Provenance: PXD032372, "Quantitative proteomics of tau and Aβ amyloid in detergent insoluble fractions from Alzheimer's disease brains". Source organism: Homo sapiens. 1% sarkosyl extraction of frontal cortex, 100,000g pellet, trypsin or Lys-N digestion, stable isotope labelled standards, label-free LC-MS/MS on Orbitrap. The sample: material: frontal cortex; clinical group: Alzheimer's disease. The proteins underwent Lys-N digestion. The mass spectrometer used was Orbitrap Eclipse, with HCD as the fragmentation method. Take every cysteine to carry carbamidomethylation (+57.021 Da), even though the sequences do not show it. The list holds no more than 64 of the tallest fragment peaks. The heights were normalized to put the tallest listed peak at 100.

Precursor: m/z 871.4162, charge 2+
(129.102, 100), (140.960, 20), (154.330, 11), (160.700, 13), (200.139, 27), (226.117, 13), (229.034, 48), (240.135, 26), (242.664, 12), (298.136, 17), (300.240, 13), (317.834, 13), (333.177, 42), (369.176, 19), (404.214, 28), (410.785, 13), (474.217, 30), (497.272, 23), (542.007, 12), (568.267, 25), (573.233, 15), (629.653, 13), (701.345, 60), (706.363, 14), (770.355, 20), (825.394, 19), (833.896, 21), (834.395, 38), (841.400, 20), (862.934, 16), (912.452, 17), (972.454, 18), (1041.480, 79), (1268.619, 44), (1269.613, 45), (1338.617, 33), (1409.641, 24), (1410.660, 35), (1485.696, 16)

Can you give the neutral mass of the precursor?
1740.818 Da, i.e. (m/z − 1.00728) × 2.

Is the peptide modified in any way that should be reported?
Negative.

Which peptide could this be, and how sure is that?
  KESEPQAAAEPAEAKEG, 99%

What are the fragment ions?
200.14  int(AK)
226.12  int(PQ)
240.14  b2-H2O+
298.14  int(AEP)
333.18  y3+
369.18  int(AAEP)
404.21  y4+
474.22  b4+
497.27  int(PAEAK)
568.27  int(PQAAAE)
701.35  y7+
770.36  b7+
825.39  b16-NH3++
833.90  b16++
834.40  b16++ 13C
841.40  b8+
912.45  b9+
972.45  y10+
1041.48  b10+
1268.62  y13+
1269.61  y13+ 13C
1338.62  b13+
1409.64  b14+

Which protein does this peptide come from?
Brain acid soluble protein 1 (BASP1, P80723), residues 38 to 54.

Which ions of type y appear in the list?
y3, y4, y7, y10 and y13.

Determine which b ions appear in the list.
b4, b7, b8, b9, b10, b13, b14 and b16.

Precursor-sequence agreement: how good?
The expected m/z is 871.4156, making the error +0.7 ppm.